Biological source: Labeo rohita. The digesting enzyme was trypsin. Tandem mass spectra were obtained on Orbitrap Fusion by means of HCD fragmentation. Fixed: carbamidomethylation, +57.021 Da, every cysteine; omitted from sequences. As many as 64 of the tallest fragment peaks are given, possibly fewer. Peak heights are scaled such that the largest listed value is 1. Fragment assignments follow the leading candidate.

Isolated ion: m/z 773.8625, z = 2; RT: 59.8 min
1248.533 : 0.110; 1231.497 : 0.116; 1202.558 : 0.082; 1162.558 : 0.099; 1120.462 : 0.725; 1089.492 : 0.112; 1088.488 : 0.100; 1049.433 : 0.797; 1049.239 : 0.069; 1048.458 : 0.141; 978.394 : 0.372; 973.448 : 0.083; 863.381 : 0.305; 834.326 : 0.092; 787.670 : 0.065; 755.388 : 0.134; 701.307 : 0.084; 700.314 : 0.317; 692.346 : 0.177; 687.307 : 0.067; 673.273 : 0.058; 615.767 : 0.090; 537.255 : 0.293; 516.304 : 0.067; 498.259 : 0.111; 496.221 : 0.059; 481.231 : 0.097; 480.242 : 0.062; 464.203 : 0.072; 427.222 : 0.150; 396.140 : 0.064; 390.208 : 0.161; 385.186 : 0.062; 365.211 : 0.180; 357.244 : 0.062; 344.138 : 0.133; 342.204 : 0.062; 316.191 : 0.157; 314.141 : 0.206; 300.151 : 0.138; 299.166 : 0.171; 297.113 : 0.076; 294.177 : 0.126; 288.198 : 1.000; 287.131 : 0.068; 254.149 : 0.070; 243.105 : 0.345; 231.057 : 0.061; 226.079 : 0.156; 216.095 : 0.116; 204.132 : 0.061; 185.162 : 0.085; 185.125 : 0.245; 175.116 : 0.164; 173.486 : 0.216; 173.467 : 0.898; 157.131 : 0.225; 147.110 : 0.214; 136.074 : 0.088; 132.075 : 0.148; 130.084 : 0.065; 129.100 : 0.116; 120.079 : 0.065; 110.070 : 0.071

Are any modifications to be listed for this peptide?
No, none.

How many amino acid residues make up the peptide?
It has 14 residues.

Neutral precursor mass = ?
It comes to 1545.710 Da, via (m/z − 1.00728) × 2.

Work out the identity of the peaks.
147.110 y1 +K; 294.177 y2 +F; 365.211 y3 +A; 480.242 y4 +D; 537.255 y5 +G; 700.314 y6 +Y; 863.381 y7 +Y; 978.394 y8 +D; 1049.433 y9 +A; 1248.533 y11 +QA; 185.125 b2 +LA; 299.166 b3 +N; 427.222 b4 +Q; 498.259 b5 +A; 129.100 y1-H2O; 130.084 y1-NH3; 1231.497 y11-NH3; 615.767 y11-H2O^2+; 673.273 y12-NH3^2+; 481.231 b5-NH3; 157.131 a2; 314.141 internal ANQ; 120.079 F immonium; 136.074 Y immonium

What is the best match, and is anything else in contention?
LANQAADYYGDAFK (prob. 0.99)